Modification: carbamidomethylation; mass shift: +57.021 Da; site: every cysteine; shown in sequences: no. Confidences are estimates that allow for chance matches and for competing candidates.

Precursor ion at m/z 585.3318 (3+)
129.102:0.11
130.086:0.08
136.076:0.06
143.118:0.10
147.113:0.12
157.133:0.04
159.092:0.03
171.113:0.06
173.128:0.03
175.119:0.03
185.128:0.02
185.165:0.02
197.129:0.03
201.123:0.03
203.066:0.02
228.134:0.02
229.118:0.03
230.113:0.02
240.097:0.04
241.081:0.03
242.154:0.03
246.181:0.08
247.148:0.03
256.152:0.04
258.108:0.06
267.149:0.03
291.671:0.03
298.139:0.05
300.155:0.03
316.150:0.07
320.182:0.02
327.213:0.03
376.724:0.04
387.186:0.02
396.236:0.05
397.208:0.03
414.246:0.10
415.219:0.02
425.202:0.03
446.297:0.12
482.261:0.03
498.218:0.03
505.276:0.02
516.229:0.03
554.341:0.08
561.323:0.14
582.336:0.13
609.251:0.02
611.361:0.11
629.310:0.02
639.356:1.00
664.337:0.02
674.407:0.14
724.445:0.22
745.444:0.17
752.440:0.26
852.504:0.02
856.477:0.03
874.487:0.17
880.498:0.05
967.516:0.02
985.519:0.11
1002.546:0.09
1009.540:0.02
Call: RAVSPAGLQEAIDSLVK (prob. 99%)
Modified residues: none | Calculated mass: 1752.9734 Da | Explained intensity: 89% | Cleavages seen: 13 of 16 | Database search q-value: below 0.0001 | Source protein: Phosphoacetylglucosamine mutase (pgm3, A0A8C4ELL2) | Location: 498-514 | Neutral mass: 1752.974 Da | Order taken from the database: R1-V3, S14-L15
Interpreted peaks: 639.356 -> b7; 752.440 -> b8; 724.445 -> a8; 745.444 -> y7; 874.487 -> y8; 561.323 -> y5; 674.407 -> y6; 582.336 -> b6; 147.113 -> y1; 446.297 -> y4; 985.519 -> y9-NH3; 129.102 -> y1-H2O; 611.361 -> a7; 143.118 -> AV-CO internal; 414.246 -> b4; 1002.546 -> y9; 246.181 -> y2; 130.086 -> y1-NH3; 554.341 -> a6; 316.150 -> IDS internal; 258.108 -> QE internal; 171.113 -> AV internal; 298.139 -> IDS-H2O internal; 880.498 -> b9; 396.236 -> b4-H2O; 256.152 -> b5++; 376.724 -> b8++; 157.133 -> AI-CO internal; 240.097 -> QE-H2O internal; 201.123 -> SL internal; 291.671 -> b6++; 173.128 -> SL-CO internal; 856.477 -> y8-H2O; 247.148 -> b5-H2O++; 327.213 -> b3; 300.155 -> AID internal; 229.118 -> ID internal; 185.128 -> AI internal; 505.276 -> b10++; 320.182 -> b7++; 852.504 -> a9; 1009.540 -> b10; 387.186 -> AIDS internal; 415.219 -> DSLV internal; 203.066 -> DS internal; 230.113 -> QE-CO internal

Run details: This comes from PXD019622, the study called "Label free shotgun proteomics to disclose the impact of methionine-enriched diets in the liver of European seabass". Taxonomy: Dicentrarchus labrax. Sample conditions: material: liver; time: 85 days of feeding. The proteins had been digested by trypsin. Instrument used: Q Exactive.